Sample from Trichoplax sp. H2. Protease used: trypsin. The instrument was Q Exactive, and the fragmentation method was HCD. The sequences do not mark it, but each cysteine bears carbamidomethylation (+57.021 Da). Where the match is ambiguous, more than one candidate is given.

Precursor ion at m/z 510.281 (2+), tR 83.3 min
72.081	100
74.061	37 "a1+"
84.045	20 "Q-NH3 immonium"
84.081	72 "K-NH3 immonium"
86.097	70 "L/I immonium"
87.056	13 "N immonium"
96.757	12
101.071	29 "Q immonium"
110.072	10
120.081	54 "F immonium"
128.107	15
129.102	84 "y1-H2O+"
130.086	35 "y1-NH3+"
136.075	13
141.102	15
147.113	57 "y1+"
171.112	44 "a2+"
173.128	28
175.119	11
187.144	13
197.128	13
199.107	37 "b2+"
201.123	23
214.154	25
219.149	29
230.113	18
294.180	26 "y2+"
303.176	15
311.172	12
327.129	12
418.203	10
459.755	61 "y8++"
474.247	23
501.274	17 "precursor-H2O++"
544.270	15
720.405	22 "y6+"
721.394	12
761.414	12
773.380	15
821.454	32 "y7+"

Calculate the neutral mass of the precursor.
Result 1018.547 Da; calc: (m/z − 1.00728) × 2.

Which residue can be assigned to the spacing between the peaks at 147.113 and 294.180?
A gap of 147.067 fits phenylalanine (F), residue mass 147.068.

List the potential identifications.
1. TPTNQALFK (confidence 0.99)